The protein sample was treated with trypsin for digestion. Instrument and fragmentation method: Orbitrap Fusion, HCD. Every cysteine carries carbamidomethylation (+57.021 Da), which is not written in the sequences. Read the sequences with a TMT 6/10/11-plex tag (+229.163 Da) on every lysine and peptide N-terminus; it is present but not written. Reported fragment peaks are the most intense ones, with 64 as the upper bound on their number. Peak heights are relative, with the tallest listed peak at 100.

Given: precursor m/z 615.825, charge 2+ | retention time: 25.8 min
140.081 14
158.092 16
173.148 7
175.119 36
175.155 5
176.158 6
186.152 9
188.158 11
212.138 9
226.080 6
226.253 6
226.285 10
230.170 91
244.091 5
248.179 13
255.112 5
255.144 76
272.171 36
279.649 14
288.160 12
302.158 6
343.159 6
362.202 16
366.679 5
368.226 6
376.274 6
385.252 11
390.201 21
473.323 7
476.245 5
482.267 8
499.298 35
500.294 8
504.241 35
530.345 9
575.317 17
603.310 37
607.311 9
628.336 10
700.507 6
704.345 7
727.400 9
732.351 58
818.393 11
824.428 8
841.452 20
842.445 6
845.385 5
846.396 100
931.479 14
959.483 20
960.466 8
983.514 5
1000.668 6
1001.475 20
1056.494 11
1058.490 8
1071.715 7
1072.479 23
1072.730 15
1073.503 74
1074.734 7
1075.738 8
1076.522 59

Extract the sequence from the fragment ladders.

The neutral mass of the precursor (m/z 615.825, 2+) is 1229.635 Da.

For the y series, read from the C-terminus and start from water plus a proton (19.018):
y1 175.119: +156.101 = R
y2 272.171: +97.052 = P
y3 385.252: +113.081 = L/I
y4 499.298: +114.046 = N
y5 628.336: +129.038 = E
y6 727.400: +99.064 = V
y7 841.452: +114.052 = N
MH+ minus the last y ion: 389.19 = C(+57.02) with the terminal +229.16

b ions, from the N-terminus, starting at a proton (1.007):
b1 390.201: +389.194 = C(+57.02) with the terminal +229.16
b2 504.241: +114.040 = N
b3 603.310: +99.069 = V
b4 732.351: +129.041 = E
b5 846.396: +114.045 = N
b6 959.483: +113.087 = L/I
Gap from the last b ion to MH+ - H2O: 253.15 = maybe P + R; order not shown

The matching peptide is CNVENLPR; 1229.639 Da is its calculated mass. Telling L from I takes more than these masses.

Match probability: 99%
Assignments: [(158.092, "y1-NH3"), (175.119, "y1"), (226.080, "int. EN-H2O"), (230.170, "cleaved tag"), (244.091, "int. EN"), (255.144, "y2-NH3"), (272.171, "y2"), (343.159, "int. NVE"), (362.202, "a1"), (368.226, "y3-NH3"), (385.252, "y3"), (390.201, "b1"), (476.245, "a2"), (482.267, "y4-NH3"), (499.298, "y4"), (504.241, "b2"), (575.317, "a3"), (603.310, "b3"), (607.311, "p-NH3 2+"), (628.336, "y5"), (727.400, "y6"), (732.351, "b4"), (824.428, "y7-NH3"), (841.452, "y7"), (846.396, "b5"), (931.479, "a6"), (959.483, "b6")]